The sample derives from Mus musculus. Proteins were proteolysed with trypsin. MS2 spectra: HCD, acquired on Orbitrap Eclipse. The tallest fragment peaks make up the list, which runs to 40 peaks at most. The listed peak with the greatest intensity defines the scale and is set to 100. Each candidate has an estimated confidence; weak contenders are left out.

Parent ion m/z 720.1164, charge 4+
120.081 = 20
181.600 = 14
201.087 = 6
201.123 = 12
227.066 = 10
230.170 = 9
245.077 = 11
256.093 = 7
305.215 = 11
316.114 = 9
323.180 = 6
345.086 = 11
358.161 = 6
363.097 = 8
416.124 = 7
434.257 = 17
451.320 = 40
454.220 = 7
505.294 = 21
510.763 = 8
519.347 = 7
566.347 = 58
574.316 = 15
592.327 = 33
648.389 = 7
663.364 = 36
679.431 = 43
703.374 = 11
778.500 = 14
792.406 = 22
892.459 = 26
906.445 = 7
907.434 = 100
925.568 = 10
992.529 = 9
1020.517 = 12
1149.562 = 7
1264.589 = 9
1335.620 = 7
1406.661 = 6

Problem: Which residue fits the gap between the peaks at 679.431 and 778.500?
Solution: Observed 99.069, residue mass 99.068, matched to valine (V).

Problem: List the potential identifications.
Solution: [+304.2071]-EASAEDLEDAAC[+57.0215]DSALFVIDK[+304.2071]
Conf.: very high

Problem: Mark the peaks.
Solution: Imm-F at 120.081, internal AE at 201.087, internal ED-H2O at 227.066, internal ED at 245.077, whole tag at 305.215, internal AED at 316.114, internal C[+57.0215]DS-H2O at 345.086, internal EDL at 358.161, internal C[+57.0215]DS at 363.097, b1 at 434.257, y1 at 451.320, b2 at 505.294, y2 at 566.347, b3-H2O at 574.316, b3 at 592.327, b4 at 663.364, y3 at 679.431, y4 at 778.500, b5 at 792.406, b6 at 907.434, y5 at 925.568, a7 at 992.529, b7 at 1020.517, b8 at 1149.562, b9 at 1264.589, b10 at 1335.620, b11 at 1406.661

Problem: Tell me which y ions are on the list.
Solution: y1, y2, y3, y4 and y5.

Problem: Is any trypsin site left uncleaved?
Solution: No.

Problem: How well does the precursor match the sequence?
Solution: Error +4.1 ppm vs. calculated m/z 720.1134.

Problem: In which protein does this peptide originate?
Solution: Deoxynucleotidyltransferase terminal-interacting protein 2 (Dnttip2, Q8R2M2), residues 474 to 494.